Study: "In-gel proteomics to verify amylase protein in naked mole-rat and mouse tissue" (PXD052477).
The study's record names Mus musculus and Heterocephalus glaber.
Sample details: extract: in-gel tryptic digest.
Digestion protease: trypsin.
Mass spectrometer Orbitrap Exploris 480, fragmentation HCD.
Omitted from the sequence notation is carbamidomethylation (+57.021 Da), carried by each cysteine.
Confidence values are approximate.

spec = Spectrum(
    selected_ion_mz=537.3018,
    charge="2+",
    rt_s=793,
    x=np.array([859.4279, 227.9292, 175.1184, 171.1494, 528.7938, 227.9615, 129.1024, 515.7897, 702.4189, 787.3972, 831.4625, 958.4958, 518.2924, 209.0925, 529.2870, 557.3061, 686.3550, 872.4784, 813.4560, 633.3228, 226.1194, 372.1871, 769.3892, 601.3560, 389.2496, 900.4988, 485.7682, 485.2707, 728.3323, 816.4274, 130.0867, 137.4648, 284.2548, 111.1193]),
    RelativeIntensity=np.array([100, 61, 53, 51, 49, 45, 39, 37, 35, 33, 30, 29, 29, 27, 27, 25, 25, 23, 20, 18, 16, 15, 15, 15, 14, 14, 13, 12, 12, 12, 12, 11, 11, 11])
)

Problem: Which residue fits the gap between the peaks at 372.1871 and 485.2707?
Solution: The spacing comes out at 113.0836. That corresponds to leucine or isoleucine (L/I), residue mass 113.0841.

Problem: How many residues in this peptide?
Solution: 9 residues in total.

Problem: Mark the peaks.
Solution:
175.1184	y1 +R
389.2496	y3 +LT
518.2924	y4 +E
702.4189	y6 +IA
831.4625	y7 +E
372.1871	b3 +KNE
485.2707	b4 +I
226.1194	b2-NH3

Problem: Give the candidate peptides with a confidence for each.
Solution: KNEIAELTR, probability 0.99